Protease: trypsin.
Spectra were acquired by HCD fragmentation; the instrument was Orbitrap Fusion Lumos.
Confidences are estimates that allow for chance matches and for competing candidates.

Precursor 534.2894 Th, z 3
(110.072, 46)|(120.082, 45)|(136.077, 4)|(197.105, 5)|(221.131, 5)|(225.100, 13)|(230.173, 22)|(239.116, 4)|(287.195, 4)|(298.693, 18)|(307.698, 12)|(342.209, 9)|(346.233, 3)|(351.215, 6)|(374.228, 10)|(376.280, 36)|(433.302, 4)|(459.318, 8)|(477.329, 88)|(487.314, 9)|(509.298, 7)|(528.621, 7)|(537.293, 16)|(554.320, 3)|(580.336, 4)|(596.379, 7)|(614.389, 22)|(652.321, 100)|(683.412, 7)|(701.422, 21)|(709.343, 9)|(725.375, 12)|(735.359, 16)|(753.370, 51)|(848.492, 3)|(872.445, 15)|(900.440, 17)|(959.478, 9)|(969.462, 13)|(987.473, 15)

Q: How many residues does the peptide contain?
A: The peptide is 10 residues long.

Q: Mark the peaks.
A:
110.072,imm(H)
120.082,imm(F)
136.077,imm(Y)
197.105,internal-SH-CO
225.100,internal-SH
230.173,whole tag
239.116,internal-HT
287.195,b1
298.693,y3-H2O 2+
307.698,y3 2+
342.209,y4-H2O 2+
346.233,a2
351.215,y4 2+
374.228,b2
376.280,y1
459.318,y2-H2O
477.329,y2
509.298,a3
537.293,b3
596.379,y3-H2O
614.389,y3
652.321,b4
683.412,y4-H2O
701.422,y4
725.375,a5
735.359,b5-H2O
753.370,b5
848.492,y5
872.445,a6
900.440,b6
959.478,a7
969.462,b7-H2O
987.473,b7

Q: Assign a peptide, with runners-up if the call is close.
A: [+229.1629]-GSYDTFSHTK[+229.1629] [99%]

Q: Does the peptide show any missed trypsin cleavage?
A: None were missed.

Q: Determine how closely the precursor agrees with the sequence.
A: The calculated m/z comes out at 534.2839, for an error of +10.3 ppm.

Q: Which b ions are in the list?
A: b1, b2, b3, b4, b5, b6 and b7.